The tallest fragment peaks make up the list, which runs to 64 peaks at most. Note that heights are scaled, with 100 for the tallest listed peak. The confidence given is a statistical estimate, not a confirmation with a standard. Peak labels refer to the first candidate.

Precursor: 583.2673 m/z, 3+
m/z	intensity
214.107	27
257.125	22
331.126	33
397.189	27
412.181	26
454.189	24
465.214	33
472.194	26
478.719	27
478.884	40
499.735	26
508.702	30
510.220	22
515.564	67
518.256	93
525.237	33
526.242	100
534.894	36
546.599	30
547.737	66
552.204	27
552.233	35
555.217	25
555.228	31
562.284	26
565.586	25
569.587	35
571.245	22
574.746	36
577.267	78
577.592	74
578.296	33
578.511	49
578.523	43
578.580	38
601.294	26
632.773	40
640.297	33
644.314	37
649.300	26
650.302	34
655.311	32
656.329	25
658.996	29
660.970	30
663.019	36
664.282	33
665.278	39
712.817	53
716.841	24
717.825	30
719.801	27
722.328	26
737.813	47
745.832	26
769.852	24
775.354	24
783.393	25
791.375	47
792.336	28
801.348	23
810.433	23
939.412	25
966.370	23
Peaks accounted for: 518.256: y5+; 655.311: y6+; 465.214: y8++; 478.719: b8++; 801.348: b14++; 775.354: y7-NH3+; 939.412: b8-NH3+; 664.282: b12-NH3++; 792.336: b14-H2O++; 577.267: parent-H2O+++; 577.592: parent-NH3+++; 412.181: internal-HHH
Best match: EFGREEAHHHGGEQK (prob. 0.70)
Neutral mass: 1746.780 Da

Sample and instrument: The mass spectrometer was timsTOF Pro.